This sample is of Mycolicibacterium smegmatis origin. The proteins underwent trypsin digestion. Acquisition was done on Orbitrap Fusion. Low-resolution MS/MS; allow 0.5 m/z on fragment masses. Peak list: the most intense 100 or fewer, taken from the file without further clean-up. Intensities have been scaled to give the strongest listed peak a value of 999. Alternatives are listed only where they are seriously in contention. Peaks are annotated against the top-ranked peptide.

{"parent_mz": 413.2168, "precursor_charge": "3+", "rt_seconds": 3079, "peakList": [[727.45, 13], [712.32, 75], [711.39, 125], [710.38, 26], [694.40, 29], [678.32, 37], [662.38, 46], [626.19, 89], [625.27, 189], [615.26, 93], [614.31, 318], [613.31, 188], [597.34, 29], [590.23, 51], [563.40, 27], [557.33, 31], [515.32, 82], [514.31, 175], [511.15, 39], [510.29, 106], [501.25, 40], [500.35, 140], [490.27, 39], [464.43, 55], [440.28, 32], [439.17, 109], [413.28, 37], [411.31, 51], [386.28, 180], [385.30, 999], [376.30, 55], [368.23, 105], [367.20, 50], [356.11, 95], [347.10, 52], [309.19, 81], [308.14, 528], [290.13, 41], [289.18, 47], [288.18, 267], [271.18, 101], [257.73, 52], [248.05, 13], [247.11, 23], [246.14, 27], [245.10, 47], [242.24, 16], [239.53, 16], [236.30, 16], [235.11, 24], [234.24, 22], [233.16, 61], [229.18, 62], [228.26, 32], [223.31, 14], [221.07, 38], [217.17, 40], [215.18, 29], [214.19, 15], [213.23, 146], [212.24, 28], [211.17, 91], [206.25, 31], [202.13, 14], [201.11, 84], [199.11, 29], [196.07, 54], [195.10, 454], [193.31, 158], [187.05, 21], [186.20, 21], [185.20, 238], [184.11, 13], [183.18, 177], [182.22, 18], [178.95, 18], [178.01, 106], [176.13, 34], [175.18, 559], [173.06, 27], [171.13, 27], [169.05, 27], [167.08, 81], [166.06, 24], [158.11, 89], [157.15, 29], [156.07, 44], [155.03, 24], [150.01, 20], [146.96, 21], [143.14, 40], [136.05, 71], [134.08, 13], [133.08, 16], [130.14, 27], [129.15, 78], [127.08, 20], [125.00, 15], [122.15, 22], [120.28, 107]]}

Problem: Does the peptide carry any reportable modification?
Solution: None to report.

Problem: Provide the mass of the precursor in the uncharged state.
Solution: Taking the proton mass 1.00728 off the m/z and then multiplying by 3 gives 1236.629 Da.

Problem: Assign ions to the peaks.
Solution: y1 = 175.18, y2 = 288.18, y3 = 385.30, y3++ = 193.31, y4 = 500.35, y5 = 613.31, b2 = 195.10, b3 = 308.14, b4 = 439.17, b5 = 510.29, b6 = 625.27, y1-NH3 = 158.11, y2-NH3 = 271.18, y3-NH3 = 368.23, y6-NH3 = 711.39, a2 = 167.08, y3 13C = 386.28, b4 13C = 440.28, y4 13C = 501.25, b5 13C = 511.15, b6 13C = 626.19, y6-NH3 13C = 712.32

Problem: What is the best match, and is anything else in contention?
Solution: GHLMADIDPLR
Match probability: 0.99

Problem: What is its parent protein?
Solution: Multifunctional 2-oxoglutarate metabolism enzyme (kgd, A0R2B1), residues 381 to 391.